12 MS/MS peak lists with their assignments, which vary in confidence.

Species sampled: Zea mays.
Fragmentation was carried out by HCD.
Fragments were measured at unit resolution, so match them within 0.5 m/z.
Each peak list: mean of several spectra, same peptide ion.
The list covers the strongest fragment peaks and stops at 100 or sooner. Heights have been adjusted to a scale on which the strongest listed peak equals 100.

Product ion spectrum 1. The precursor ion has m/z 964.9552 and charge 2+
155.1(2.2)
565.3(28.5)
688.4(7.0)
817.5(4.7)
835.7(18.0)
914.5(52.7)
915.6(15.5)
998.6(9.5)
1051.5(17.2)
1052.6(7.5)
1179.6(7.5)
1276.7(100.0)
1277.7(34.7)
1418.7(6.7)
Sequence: QMGPPAAPGAHPENQEAAR
Chance of being right: 90%
Chemical formula: C80H125N27O27S
Explained peaks: 1276.7 = y12, 914.5 = y8, 1277.7 = y12 13C, 565.3 = b6-NH3, 835.7 = y17++, 1051.5 = y9, 915.6 = y8 13C, 998.6 = b11-NH3, 1052.6 = y9 13C, 1179.6 = y11, 688.4 = y6, 1418.7 = y14, 817.5 = y7

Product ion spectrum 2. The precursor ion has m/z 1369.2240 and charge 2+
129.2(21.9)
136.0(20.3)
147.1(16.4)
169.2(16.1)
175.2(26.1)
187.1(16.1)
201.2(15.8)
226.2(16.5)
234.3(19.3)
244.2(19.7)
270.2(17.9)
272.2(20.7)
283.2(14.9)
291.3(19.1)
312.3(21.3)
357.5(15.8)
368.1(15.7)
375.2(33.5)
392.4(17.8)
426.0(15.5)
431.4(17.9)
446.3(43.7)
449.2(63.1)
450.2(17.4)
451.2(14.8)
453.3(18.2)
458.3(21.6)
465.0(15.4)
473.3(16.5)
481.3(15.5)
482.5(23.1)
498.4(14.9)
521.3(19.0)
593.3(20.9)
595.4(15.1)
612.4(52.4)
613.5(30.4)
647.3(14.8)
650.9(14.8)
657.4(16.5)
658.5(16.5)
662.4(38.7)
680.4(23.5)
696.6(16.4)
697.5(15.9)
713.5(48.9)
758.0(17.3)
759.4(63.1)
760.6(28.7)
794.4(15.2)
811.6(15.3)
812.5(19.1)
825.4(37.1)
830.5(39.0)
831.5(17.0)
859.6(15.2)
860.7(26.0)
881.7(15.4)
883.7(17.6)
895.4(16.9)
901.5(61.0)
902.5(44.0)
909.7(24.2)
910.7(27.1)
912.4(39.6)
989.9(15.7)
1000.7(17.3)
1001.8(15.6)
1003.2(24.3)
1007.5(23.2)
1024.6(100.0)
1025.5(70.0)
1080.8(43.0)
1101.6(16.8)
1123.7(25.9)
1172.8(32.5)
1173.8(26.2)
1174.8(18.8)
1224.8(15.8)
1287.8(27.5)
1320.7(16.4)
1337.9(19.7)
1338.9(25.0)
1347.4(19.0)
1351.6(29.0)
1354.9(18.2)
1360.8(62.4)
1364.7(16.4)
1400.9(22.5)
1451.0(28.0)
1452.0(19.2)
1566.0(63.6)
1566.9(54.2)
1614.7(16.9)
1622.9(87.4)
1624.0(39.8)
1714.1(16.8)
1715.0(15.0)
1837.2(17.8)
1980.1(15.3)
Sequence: LRDLSQPVDVTLLDATVAAFYGTGSK
Chance of being right: 99%
Chemical formula: C122H197N31O40
Explained peaks: 1024.6 = b9, 1025.5 = b9 13C, 1566.0 = b14, 449.2 = y5, 759.4 = y7, 901.5 = y9, 1566.9 = b14 13C, 612.4 = y6, 713.5 = b6, 902.5 = y9 13C, 830.5 = y8, 1172.8 = y12, 760.6 = y7 13C, 1451.0 = b13, 1287.8 = y13, 1173.8 = y12 13C, 1123.7 = b10, 909.7 = b8, 1007.5 = b9-NH3, 1400.9 = y14, 129.2 = y1-H2O, 136.0 = Y immonium, 1337.9 = b12, 234.3 = y2, 1452.0 = b13 13C, 291.3 = y3, 812.5 = y8-H2O, 431.4 = y5-H2O, 270.2 = b2, 1837.2 = b17, 392.4 = y4, 450.2 = y5 13C, 1000.7 = y10, 831.5 = y8 13C, 1714.1 = y17, 1101.6 = y11, 1320.7 = b12-NH3, 147.1 = y1, 1224.8 = b11, 481.3 = b4-NH3, 881.7 = a8, 595.4 = y6-NH3, 1715.0 = y17 13C, 498.4 = b4

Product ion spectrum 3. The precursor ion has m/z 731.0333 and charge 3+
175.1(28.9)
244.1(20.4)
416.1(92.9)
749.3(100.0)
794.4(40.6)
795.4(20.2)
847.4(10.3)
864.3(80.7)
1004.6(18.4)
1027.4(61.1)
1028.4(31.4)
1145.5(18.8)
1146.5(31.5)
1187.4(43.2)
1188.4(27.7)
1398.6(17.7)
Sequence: LLENKPVPIC[Carbamidomethyl]YDGFEPSGR
Chance of being right: 90%
Chemical formula: C98H151N25O30S
Explained peaks: 749.3 = y7, 416.1 = y4, 864.3 = y8, 1027.4 = y9, 1187.4 = y10, 794.4 = b7, 1028.4 = y9 13C, 175.1 = y1, 1188.4 = y10 13C, 795.4 = b7 13C, 1004.6 = b9, 847.4 = y8-NH3

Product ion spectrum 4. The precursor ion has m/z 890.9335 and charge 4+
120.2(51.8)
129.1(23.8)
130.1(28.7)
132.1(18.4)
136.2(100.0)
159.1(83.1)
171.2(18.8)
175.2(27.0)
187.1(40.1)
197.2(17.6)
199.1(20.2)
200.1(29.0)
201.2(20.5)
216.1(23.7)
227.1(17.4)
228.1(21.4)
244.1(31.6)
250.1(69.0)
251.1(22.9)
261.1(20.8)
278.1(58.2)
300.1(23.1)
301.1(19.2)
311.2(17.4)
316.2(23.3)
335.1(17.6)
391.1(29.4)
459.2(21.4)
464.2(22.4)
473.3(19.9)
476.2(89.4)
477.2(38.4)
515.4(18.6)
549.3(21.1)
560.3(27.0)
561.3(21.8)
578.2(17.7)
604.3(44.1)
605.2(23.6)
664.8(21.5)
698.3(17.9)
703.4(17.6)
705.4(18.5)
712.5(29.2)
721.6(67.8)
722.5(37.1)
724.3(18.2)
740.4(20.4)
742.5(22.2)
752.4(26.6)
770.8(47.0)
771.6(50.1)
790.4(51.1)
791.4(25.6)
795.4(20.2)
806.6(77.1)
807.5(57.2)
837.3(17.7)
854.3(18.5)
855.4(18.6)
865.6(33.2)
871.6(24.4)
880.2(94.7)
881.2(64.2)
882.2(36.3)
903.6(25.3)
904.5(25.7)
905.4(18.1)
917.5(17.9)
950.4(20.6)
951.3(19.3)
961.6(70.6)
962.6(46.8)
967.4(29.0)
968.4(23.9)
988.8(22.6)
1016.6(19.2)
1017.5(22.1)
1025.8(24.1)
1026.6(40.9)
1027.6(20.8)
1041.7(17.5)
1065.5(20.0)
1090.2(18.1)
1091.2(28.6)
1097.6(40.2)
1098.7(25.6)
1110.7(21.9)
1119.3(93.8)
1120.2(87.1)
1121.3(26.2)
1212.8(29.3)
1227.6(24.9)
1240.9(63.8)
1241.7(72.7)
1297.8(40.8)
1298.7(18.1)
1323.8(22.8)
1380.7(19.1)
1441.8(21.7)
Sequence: NYGELYN[Deamidated]ILGWGEEYFAVNTEGHLSVKPFGR
Chance of being right: 85%
Other contenders: NYGELYNILGWGEEYFAVN[Deamidated]TEGHLSVKPFGR, 15%
Chemical formula: C165H234N40O49
Explained peaks, taking the likeliest candidate: 136.2 = Y immonium, 880.2 = y16++, 1119.3 = y20++, 476.2 = y4, 159.1 = W immonium, 806.6 = y15++, 961.6 = y17++, 250.1 = a2, 1240.9 = y22++, 278.1 = b2, 120.2 = F immonium, 790.4 = y7, 604.3 = y5, 1097.6 = y10, 477.2 = y4 13C, 175.2 = y1, 791.4 = y7 13C, 1098.7 = y10 13C, 903.6 = y8, 464.2 = b4, 1441.8 = y13, 459.2 = y4-NH3, 549.3 = y10++ or a5, 261.1 = b2-NH3, 950.4 = b8-H2O, 855.4 = b7, 837.3 = b7-H2O, 335.1 = b3, 703.4 = y6

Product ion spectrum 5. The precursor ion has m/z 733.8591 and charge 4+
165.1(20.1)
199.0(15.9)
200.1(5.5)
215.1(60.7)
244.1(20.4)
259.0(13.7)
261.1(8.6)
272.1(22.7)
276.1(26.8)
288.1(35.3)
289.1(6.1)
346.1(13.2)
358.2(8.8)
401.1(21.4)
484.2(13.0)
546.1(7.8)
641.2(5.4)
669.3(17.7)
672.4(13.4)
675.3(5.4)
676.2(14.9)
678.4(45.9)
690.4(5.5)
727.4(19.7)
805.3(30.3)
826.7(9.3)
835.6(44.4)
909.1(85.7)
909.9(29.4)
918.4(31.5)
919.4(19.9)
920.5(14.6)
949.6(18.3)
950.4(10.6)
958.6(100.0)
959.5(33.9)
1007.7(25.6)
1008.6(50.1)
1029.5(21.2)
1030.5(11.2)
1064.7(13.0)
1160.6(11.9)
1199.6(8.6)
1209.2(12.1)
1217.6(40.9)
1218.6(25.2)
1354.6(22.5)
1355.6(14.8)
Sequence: LEFQDGDLVVFSEVHGMTELNDGKPR
Chance of being right: 98%
Chemical formula: C128H198N34O43S
Explained peaks: 958.6 = y17++, 909.1 = y16++, 215.1 = a2, 835.6 = y15++, 1217.6 = y11, 918.4 = b8, 805.3 = b7, 1218.6 = y11 13C, 272.1 = y2, 1354.6 = y12, 1029.5 = y9, 919.4 = b8 13C, 727.4 = y13++, 949.6 = y17-H2O++, 669.3 = y6-NH3, 1355.6 = y12 13C, 672.4 = y18+++ or b6-H2O, 1064.7 = y19++, 1160.6 = y10, 1030.5 = y9 13C, 690.4 = b6

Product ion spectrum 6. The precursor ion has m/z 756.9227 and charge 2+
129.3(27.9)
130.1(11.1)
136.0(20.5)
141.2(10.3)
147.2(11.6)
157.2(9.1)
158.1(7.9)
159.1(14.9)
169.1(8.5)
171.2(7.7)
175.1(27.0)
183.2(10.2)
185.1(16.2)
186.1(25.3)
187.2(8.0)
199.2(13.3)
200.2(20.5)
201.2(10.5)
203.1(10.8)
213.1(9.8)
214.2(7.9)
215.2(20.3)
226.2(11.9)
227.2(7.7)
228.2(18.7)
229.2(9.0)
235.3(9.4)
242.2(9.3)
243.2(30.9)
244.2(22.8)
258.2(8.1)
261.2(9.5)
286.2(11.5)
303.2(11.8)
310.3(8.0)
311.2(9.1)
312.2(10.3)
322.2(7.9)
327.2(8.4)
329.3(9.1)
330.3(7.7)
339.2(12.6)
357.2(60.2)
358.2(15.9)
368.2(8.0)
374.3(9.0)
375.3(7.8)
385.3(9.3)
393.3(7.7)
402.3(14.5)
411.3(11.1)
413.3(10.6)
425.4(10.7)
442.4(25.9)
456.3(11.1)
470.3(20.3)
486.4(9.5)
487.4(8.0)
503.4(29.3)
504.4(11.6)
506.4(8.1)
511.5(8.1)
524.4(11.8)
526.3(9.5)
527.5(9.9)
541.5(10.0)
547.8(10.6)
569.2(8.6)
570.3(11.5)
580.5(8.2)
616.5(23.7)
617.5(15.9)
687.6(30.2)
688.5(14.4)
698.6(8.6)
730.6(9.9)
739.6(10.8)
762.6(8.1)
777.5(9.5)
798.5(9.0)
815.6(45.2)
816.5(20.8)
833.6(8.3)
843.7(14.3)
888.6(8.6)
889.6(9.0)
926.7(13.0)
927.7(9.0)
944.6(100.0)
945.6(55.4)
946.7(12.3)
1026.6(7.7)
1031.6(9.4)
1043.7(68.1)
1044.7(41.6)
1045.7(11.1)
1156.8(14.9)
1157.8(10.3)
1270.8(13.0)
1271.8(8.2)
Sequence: LENLVEQALTVQR
Chance of being right: 99%
Chemical formula: C65H113N19O22
Explained peaks: 944.6 = y8, 1043.7 = y9, 357.2 = b3, 945.6 = y8 13C, 815.6 = y7, 1044.7 = y9 13C, 243.2 = b2, 687.6 = y6, 503.4 = y4, 175.1 = y1, 442.4 = a4, 616.5 = y5, 816.5 = y7 13C, 470.3 = b4, 215.2 = a2, 358.2 = b3 13C, 1156.8 = y10, 402.3 = y3, 688.5 = y6 13C, 1270.8 = y11, 339.2 = b3-H2O, 303.2 = y2, 504.4 = y4 13C, 286.2 = y2-NH3, 1157.8 = y10 13C, 541.5 = a5, 486.4 = y4-NH3, 385.3 = y3-NH3, 157.2 = y1-H2O, 329.3 = a3, 798.5 = y7-NH3 or a7, 1271.8 = y11 13C, 1026.6 = y9-NH3

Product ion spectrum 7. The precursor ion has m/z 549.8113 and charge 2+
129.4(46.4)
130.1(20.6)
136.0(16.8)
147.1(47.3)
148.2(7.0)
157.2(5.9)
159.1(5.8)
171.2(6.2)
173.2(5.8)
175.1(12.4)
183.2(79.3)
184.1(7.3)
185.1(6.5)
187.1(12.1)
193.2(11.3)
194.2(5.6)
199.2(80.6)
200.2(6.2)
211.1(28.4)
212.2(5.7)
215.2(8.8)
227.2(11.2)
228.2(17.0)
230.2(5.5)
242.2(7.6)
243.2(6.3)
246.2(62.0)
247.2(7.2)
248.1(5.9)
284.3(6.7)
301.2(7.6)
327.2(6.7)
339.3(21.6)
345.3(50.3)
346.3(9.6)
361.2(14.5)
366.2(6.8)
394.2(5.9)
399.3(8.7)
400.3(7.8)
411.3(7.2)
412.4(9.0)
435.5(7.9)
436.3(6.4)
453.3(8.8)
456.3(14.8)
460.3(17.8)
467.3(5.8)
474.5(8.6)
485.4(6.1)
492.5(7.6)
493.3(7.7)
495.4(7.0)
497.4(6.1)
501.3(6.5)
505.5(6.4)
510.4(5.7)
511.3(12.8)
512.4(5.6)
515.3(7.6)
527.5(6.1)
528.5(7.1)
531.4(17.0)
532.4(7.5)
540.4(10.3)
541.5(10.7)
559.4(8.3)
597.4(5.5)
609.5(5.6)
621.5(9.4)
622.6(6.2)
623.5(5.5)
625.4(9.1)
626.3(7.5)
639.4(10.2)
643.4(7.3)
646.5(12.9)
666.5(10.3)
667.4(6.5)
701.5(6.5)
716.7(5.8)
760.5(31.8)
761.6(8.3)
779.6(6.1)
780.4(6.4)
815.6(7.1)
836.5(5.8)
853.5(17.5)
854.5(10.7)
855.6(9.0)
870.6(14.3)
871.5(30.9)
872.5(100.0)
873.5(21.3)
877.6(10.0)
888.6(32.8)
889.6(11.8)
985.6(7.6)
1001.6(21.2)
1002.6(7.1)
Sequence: PLQNSVVDVK
Chance of being right: 99%
Chemical formula: C48H83N13O16
Explained peaks: 183.2 = a2, 246.2 = y2, 147.1 = y1, 888.6 = y8, 760.5 = y7, 871.5 = y8-NH3, 211.1 = b2, 339.3 = b3, 1001.6 = y9, 460.3 = y4, 853.5 = b8, 228.2 = y2-H2O, 361.2 = y3, 646.5 = y6, 889.6 = y8 13C, 193.2 = b2-H2O, 854.5 = b8 13C, 540.4 = b5, 639.4 = b6, 453.3 = b4, 761.6 = y7 13C, 559.4 = y5, 1002.6 = y9 13C, 501.3 = y9++, 836.5 = b8-NH3

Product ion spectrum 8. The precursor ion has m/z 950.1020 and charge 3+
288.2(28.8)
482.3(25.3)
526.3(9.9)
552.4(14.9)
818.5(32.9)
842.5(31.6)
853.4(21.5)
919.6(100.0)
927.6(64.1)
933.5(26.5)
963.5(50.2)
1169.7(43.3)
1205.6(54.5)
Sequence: NTHPPETDAIEMNNDAGNGQTPQQLR
Chance of being right: 60%
Other contenders: something else, 40%
Explained peaks: 927.6 = y8, 1205.6 = b11, 963.5 = b9, 1169.7 = y11, 288.2 = y2, 482.3 = b9++, 853.4 = y7-NH3, 526.3 = y4-H2O

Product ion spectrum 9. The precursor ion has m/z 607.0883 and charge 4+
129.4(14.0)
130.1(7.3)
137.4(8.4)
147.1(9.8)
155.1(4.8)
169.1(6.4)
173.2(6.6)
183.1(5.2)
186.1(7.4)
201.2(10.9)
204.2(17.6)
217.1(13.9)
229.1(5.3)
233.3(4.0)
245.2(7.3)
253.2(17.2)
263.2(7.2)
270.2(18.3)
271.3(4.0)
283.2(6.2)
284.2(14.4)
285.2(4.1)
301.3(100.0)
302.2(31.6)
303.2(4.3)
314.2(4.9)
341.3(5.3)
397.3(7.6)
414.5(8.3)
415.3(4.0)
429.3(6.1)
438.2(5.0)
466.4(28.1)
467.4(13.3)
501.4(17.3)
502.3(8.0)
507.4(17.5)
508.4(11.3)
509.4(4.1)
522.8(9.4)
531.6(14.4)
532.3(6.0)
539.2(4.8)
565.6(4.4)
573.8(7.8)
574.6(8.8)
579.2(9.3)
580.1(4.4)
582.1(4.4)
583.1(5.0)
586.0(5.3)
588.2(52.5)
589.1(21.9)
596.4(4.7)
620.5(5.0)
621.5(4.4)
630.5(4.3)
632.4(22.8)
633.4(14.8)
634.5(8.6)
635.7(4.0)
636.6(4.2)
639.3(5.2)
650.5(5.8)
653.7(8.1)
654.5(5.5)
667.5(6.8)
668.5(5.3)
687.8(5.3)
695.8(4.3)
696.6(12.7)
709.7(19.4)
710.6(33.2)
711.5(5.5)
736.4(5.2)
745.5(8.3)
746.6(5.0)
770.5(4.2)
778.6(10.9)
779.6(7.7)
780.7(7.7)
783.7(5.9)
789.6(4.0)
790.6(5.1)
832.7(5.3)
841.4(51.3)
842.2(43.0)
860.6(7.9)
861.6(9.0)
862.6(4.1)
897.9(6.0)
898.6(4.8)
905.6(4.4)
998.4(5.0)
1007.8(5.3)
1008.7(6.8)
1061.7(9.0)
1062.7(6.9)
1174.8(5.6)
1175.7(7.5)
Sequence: LRPVPSKPADLPFFDLMSIPGK
Chance of being right: 99%
Chemical formula: C114H181N27O29S
Explained peaks: 301.3 = y3, 588.2 = b11++, 841.4 = b15++, 466.4 = b4, 632.4 = y6, 270.2 = b2, 204.2 = y2, 501.4 = y5, 253.2 = b2-NH3, 531.6 = b10++, 284.2 = y3-NH3, 778.6 = b7, 147.1 = y1, 1061.7 = b10, 414.5 = y4, 745.5 = y7, 860.6 = y8, 397.3 = y4-NH3, 130.1 = y1-NH3, 1062.7 = b10 13C, 283.2 = y3-H2O, 650.5 = b6, 1174.8 = b11, 746.6 = y7 13C

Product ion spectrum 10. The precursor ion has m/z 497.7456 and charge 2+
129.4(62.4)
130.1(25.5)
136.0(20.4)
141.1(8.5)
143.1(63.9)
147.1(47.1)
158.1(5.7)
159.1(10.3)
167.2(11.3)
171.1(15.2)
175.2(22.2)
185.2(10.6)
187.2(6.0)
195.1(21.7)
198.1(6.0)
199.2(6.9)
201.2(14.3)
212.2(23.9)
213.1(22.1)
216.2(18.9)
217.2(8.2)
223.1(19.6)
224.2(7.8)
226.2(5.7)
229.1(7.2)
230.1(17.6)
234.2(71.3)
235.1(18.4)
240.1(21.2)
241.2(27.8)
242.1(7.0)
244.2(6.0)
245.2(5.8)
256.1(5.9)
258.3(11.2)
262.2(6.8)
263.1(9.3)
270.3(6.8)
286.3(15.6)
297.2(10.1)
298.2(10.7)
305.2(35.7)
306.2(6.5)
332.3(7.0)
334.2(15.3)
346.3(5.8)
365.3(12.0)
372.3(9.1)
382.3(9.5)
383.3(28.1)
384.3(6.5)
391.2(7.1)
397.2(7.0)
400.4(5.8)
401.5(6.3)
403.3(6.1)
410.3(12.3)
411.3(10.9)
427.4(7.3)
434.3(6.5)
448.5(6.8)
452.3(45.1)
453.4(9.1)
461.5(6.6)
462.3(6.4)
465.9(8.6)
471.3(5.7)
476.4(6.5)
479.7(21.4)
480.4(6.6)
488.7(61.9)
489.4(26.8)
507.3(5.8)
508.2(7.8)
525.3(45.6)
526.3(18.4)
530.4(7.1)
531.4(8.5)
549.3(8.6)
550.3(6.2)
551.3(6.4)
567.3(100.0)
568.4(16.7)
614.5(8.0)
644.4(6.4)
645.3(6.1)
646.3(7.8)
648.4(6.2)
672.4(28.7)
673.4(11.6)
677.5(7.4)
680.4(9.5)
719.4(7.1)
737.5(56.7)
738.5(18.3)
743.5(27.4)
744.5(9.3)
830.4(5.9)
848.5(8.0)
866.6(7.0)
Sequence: QEGIDFASK
Chance of being right: 99%
Chemical formula: C43H67N11O16
Explained peaks: 567.3 = y5, 234.2 = y2, 488.7 = precursor-H2O++, 737.5 = y7, 147.1 = y1, 525.3 = b5-H2O, 452.3 = y4, 305.2 = y3, 672.4 = b6-H2O, 241.2 = b2-NH3, 743.5 = b7-H2O, 240.1 = b2-H2O, 216.2 = y2-H2O, 526.3 = b5-H2O 13C, 738.5 = y7 13C, 230.1 = a2, 568.4 = y5 13C, 410.3 = b4-H2O, 673.4 = b6-H2O 13C, 258.3 = b2, 298.2 = b3-NH3, 297.2 = b3-H2O, 680.4 = y6, 744.5 = b7-H2O 13C, 453.4 = y4 13C, 549.3 = y5-H2O, 719.4 = y7-H2O, 866.6 = y8, 434.3 = y4-H2O, 830.4 = b8-H2O

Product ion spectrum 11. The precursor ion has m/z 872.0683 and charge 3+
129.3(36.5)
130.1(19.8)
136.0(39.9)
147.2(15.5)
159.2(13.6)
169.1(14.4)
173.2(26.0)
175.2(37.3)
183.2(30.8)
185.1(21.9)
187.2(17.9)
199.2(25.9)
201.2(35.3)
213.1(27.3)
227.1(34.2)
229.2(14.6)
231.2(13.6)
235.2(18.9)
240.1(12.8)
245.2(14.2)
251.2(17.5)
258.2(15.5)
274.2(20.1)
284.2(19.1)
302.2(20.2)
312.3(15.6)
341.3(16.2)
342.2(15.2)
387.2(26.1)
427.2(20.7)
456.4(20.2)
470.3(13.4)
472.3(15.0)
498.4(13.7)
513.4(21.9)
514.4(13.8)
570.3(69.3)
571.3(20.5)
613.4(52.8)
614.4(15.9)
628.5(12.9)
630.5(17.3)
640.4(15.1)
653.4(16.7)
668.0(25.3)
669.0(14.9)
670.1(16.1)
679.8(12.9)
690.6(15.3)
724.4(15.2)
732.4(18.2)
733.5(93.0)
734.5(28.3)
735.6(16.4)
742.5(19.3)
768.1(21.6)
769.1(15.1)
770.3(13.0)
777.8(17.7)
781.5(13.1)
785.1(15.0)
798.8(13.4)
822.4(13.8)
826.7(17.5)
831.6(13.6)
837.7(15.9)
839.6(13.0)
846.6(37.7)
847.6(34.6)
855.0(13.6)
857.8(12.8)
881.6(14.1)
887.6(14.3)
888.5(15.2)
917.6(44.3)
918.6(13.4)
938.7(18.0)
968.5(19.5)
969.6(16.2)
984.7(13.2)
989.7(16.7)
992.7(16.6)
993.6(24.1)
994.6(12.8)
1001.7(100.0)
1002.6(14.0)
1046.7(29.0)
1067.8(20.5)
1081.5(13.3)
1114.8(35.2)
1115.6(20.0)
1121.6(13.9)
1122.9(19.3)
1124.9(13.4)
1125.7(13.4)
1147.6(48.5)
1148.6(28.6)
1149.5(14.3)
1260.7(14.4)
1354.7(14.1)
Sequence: LSADPEPDVDADEITEALYGGSGHR
Chance of being right: 99%
Chemical formula: C110H168N30O44
Explained peaks: 1001.7 = y19++, 733.5 = y7, 570.3 = y6, 613.4 = b6 or b12++, 1147.6 = y11, 917.6 = y9, 846.6 = y8, 175.2 = y1, 201.2 = b2, 1114.8 = y21++, 183.2 = b2-H2O, 1046.7 = y10, 1148.6 = y11 13C, 387.2 = b4, 513.4 = y5, 571.3 = y6 13C, 456.4 = y4, 312.3 = y2, 785.1 = b15++, 1260.7 = y12, 1354.7 = b13, 918.6 = y9 13C

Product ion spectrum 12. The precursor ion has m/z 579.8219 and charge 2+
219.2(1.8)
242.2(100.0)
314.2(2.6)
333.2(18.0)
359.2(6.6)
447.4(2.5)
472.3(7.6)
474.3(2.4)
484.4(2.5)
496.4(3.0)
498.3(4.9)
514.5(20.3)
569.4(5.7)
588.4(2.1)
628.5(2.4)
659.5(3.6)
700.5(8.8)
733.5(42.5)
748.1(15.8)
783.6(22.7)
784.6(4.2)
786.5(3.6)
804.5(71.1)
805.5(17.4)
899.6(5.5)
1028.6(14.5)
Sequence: LQLASEALDAK
Chance of being right: 90%
Chemical formula: C50H87N13O18
Explained peaks: 242.2 = b2, 804.5 = y8, 733.5 = y7, 514.5 = y10-H2O++, 333.2 = y3, 805.5 = y8 13C, 1028.6 = y10-NH3, 899.6 = y9-H2O, 786.5 = y8-H2O, 496.4 = b5-NH3, 628.5 = y6-H2O